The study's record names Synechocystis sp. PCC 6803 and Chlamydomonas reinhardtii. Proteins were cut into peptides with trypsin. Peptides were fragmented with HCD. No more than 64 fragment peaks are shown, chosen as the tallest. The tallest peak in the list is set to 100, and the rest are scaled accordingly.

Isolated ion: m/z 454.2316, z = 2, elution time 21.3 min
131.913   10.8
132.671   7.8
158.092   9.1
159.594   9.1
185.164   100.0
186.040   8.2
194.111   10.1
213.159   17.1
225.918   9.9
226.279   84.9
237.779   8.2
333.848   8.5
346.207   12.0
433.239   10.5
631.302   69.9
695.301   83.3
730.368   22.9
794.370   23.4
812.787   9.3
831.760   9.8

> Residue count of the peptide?
8 residues.

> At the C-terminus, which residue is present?
The residue is lysine (K).

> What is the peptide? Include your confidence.
LVDM[Oxidation]SQAK (99%)

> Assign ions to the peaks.
185.164 a2, 213.159 b2, 346.207 y3, 433.239 y4, 631.302 y6-CH4SO, 695.301 y6, 730.368 y7-CH4SO, 794.370 y7